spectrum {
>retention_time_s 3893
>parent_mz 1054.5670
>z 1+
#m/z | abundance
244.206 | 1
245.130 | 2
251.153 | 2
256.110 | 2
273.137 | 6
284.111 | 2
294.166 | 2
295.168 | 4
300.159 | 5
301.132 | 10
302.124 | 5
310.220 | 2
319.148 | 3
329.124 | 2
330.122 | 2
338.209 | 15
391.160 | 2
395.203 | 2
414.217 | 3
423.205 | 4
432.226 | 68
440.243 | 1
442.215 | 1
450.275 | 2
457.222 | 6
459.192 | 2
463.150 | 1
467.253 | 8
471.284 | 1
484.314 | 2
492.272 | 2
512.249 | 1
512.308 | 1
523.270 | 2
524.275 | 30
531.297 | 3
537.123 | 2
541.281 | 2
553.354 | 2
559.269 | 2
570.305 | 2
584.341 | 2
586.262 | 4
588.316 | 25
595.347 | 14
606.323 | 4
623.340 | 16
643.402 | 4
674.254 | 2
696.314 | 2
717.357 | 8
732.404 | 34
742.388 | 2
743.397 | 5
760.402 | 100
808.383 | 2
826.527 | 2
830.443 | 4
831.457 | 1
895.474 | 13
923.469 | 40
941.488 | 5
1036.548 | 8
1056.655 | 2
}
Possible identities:
- [-17.0265]-QILEGVHYL (prob. 99%)
Formula: C50H75N11O14
Mass error: +9.7 ppm
Backbone bonds with an ion: 7 of 8
Protein match: Mitogen-activated protein kinase kinase kinase 2 (MAP3K2, Q9Y2U5)
Ion assignments: 273.14: HY-CO internal | 295.17: y2 | 300.16: LEG internal | 301.13: HY internal | 338.21: b3 | 414.22: y3-H2O | 423.21: EGVH internal | 432.23: y3 | 457.22: GVHY internal | 467.25: b4 | 524.28: b5 | 531.30: y4 | 588.32: y5 | 595.35: a6 | 606.32: b6-NH3 | 623.34: b6 | 717.36: y6 | 732.40: a7 | 742.39: b7-H2O | 760.40: b7 | 830.44: y7 | 831.46: y7 13C | 895.47: a8 | 923.47: b8 | 1036.55: p-H2O

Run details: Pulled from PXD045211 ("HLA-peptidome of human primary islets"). Organism: Homo sapiens. The sample: material: pancreatic islets; clinical group: non-diabetic donor; treatment: none (untreated); extract: HLA class I-bound peptides (W6/32 immunoprecipitation). Enzyme: none (no digestion step). The instrument was timsTOF SCP.